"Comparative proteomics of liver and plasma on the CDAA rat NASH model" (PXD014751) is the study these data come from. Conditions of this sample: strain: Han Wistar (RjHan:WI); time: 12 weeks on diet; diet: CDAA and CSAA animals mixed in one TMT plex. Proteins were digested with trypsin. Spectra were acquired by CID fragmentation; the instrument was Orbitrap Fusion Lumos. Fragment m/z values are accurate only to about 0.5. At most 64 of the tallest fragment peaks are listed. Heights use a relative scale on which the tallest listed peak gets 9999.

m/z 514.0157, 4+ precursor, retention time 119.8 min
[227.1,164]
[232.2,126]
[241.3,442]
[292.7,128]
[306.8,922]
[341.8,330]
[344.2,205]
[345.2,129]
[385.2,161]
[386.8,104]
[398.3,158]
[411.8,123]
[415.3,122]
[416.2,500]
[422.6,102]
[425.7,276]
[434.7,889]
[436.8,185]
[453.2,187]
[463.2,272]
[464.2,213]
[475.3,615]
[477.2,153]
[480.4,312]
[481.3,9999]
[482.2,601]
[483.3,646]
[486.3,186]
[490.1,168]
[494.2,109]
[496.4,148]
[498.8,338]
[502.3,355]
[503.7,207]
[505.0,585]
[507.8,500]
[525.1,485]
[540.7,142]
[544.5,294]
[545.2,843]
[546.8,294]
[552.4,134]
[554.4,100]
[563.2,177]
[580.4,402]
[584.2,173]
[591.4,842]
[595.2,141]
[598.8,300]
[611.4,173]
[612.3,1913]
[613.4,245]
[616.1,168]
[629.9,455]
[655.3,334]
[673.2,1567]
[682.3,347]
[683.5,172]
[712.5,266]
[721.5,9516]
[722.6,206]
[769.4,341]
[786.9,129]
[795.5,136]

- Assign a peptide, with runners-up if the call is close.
  (+229.16)-NHMPYTDAVLHEIQR
Assignment confidence: 0.99

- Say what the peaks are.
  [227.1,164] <unknown>
[232.2,126] <unknown>
[241.3,442] <unknown>
[292.7,128] <unknown>
[306.8,922] <b3++>
[341.8,330] <unknown>
[344.2,205] <b1>
[345.2,129] <unknown>
[385.2,161] <unknown>
[386.8,104] <unknown>
[398.3,158] <unknown>
[411.8,123] <unknown>
[415.3,122] <unknown>
[416.2,500] <y3>
[422.6,102] <unknown>
[425.7,276] <unknown>
[434.7,889] <unknown>
[436.8,185] <unknown>
[453.2,187] <unknown>
[463.2,272] <b2-H2O>
[464.2,213] <unknown>
[475.3,615] <unknown>
[477.2,153] <unknown>
[480.4,312] <unknown>
[481.3,9999] <b2 or y12+++>
[482.2,601] <unknown>
[483.3,646] <y8++>
[486.3,186] <unknown>
[490.1,168] <unknown>
[494.2,109] <unknown>
[496.4,148] <unknown>
[498.8,338] <unknown>
[502.3,355] <unknown>
[503.7,207] <unknown>
[505.0,585] <unknown>
[507.8,500] <unknown>
[525.1,485] <unknown>
[540.7,142] <unknown>
[544.5,294] <unknown>
[545.2,843] <y4>
[546.8,294] <unknown>
[552.4,134] <unknown>
[554.4,100] <unknown>
[563.2,177] <unknown>
[580.4,402] <b8++>
[584.2,173] <unknown>
[591.4,842] <y10++>
[595.2,141] <unknown>
[598.8,300] <unknown>
[611.4,173] <unknown>
[612.3,1913] <b3>
[613.4,245] <b3 iso1>
[616.1,168] <unknown>
[629.9,455] <b9++>
[655.3,334] <unknown>
[673.2,1567] <y11++>
[682.3,347] <y5>
[683.5,172] <y5 iso1>
[712.5,266] <unknown>
[721.5,9516] <y12++>
[722.6,206] <unknown>
[769.4,341] <unknown>
[786.9,129] <unknown>
[795.5,136] <unknown>

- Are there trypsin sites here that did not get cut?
  No, none.